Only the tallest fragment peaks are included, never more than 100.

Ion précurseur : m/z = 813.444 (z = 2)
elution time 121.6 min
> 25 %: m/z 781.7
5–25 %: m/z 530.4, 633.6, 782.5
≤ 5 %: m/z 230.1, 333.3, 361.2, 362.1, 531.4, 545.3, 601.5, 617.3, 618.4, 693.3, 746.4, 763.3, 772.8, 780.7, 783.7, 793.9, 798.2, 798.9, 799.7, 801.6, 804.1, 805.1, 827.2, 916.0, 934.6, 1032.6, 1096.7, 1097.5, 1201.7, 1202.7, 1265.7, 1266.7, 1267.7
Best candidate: [TMT6plex]-MPSFGM[Oxidation]LSPGK[TMT6plex] - 90%
Molecular formula: C67[13C]8H122N14[15N]2O19S2
Cleavages seen: 4 of 10
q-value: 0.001
Protein match: Protein AHNAK2 (AHNAK2, Q8IVF2)
Measured neutral mass: 1624.873 Da
Order not shown by the fragments: P2-S3, F4-L7, P9-K11
Fragment matches:
530.4 → y3+ +PGK[TMT6plex]
617.3 → y4+ +S
1265.7 → y10+
633.6 → y10++
361.2 → b1+ +[TMT6plex]-M
545.3 → b3+ +PS
1096.7 → b8+
333.3 → a1+
362.1 → b1+ M+1
531.4 → y3+ M+1
618.4 → y4+ M+1

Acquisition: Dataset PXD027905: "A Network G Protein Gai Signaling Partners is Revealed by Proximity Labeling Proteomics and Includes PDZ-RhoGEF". Sampled organism(s): Homo sapiens. The sample was digested using trypsin. Data were collected with CID fragmentation on Orbitrap Fusion. The fragment scans are low resolution (about ±0.5 m/z).